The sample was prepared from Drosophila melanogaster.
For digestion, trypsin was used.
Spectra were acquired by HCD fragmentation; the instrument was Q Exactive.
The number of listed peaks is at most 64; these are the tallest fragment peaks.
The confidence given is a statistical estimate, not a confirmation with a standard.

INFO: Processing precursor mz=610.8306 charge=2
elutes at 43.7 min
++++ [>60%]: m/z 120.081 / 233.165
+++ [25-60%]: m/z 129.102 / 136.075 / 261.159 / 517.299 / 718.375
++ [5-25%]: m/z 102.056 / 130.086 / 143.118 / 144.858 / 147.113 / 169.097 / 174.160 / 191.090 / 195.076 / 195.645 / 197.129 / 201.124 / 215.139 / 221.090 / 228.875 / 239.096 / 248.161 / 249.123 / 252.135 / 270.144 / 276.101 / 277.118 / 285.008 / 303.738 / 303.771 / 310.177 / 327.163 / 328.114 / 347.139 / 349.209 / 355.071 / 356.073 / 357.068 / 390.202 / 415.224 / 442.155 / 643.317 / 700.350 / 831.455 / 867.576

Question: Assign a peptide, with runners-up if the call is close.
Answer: LFEIGGSPATTK (prob. 0.99)

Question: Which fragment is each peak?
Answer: 147.113 is y1 +K; 248.161 is y2 +T; 349.209 is y3 +T; 517.299 is y5 +PA; 718.375 is y8 +GGS; 831.455 is y9 +I; 261.159 is b2 +LF; 390.202 is b3 +E; 129.102 is y1-H2O; 130.086 is y1-NH3; 233.165 is a2; 169.097 is int(PA); 249.123 is int(FE-CO); 252.135 is int(PAT-H2O); 270.144 is int(PAT); 277.118 is int(FE); 102.056 is imm. E; 120.081 is imm. F

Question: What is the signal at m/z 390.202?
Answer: m/z: 390.202 | Ion: b3 | Description: the first 3 residues (LFE), charge 1+

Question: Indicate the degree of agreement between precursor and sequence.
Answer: The computed m/z is 610.8297; the error is therefore +1.5 ppm.